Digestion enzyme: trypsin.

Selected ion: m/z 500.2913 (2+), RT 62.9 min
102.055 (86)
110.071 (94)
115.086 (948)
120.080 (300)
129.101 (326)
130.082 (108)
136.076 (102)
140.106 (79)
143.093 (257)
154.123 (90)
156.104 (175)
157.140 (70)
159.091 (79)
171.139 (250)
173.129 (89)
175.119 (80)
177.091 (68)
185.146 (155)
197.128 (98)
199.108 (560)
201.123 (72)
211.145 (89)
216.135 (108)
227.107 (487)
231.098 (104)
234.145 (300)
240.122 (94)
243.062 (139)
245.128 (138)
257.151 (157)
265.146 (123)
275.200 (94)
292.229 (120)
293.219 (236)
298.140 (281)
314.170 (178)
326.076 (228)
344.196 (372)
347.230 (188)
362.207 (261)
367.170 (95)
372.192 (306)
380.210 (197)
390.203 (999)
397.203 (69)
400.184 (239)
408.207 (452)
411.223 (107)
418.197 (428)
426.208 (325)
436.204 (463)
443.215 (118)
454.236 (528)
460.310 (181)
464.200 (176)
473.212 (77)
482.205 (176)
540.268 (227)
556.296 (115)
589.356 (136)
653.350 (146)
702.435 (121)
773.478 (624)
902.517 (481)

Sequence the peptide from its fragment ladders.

Given a precursor m/z of 500.2913 and a charge of 2+, the neutral mass equals 998.568 Da.

We read the y series from the C-terminus, starting from water plus a proton (19.018):
y2 234.145: +215.127 = perhaps K + S (order unknown)
y3 347.230: +113.085 = L/I
y4 460.310: +113.080 = L/I
y5 589.356: +129.046 = E
y6 702.435: +113.079 = L/I
y7 773.478: +71.043 = A
y8 902.517: +129.039 = E
From the final y ion to the whole peptide (MH+): 97.06 = P

In the b series, reading runs from the N-terminus and begins at a proton (1.007):
b? 298.140: +297.133 = a gap, left open
b? 411.223: +113.083 = L/I
b? 540.268: +129.045 = E
b? 653.350: +113.082 = L/I
Mass difference, last b ion to MH+ minus H2O: 328.21 = a gap, left open

What the steps support is PEALELL[215.127 Da]; they leave the rest open. Mass does not tell L from I, so L stands for either.

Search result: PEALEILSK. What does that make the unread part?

- SK: calculated 215.127, observed 215.127
Peptide mass: 998.565 Da (calculated).

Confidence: 99%
Annotated peaks: 102.06: imm E | 129.10: y1-H2O | 199.11: a2 | 216.14: y2-H2O | 234.15: y2 | 298.14: b3 | 314.17: int EAL | 347.23: y3 | 411.22: b4 | 443.22: int EALE | 460.31: y4 | 540.27: b5 | 589.36: y5 | 653.35: b6 | 702.44: y6 | 773.48: y7 | 902.52: y8